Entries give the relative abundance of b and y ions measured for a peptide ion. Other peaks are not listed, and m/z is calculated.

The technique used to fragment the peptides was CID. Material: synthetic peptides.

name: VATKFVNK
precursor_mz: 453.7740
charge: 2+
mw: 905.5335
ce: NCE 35
mz_array: [147.1128, 171.1128, 261.1557, 272.1605, 318.1974, 323.6998, 360.2242, 368.7213, 380.7213, 400.2554, 404.2398, 507.2926, 547.3239, 635.3875, 646.3923, 736.4352, 760.4352, 807.4723]
intensity_array: [25, 29, 18, 7, 4, 18, 50, 100, 14, 11, 86, 57, 14, 25, 25, 71, 29, 14]
assignment: ["y1", "b2", "y2", "b3", "y5(2+)", "b6(2+)", "y3", "y6(2+)", "b7(2+)", "b4", "y7(2+)", "y4", "b5", "y5", "b6", "y6", "b7", "y7"]

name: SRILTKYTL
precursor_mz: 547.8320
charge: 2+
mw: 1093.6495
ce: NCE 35
mz_array: [233.1496, 244.1404, 350.2292, 357.2245, 369.7234, 396.2129, 426.2655, 431.7609, 470.3085, 482.2847, 504.3160, 524.3079, 571.3562, 625.3555, 699.4512, 738.4396, 851.5237, 862.5145, 963.5622]
intensity_array: [36, 9, 2, 9, 4, 13, 6, 72, 40, 100, 38, 32, 34, 11, 87, 2, 11, 64, 4]
assignment: ["y2", "b2", "b6(2+)", "b3", "y6(2+)", "y3", "y7(2+)", "b7(2+)", "b4", "b8(2+)", "y8(2+)", "y4", "b5", "y5", "b6", "y6", "y7", "b7", "b8"]

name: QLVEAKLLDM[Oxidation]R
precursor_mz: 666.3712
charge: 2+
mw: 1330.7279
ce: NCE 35
mz_array: [322.1544, 341.2183, 431.7444, 437.1813, 470.2609, 541.2980, 545.7999, 550.2654, 602.3419, 782.4771, 791.4444, 862.4815, 895.5612, 991.5241, 1010.5881, 1090.5925]
intensity_array: [100, 2, 4, 4, 4, 4, 7, 6, 2, 4, 6, 7, 4, 9, 85, 6]
assignment: ["y2", "b3", "y7(2+)", "y3", "b4", "b5", "y9(2+)", "y4", "y10(2+)", "b7", "y6", "y7", "b8", "y8", "b9", "y9"]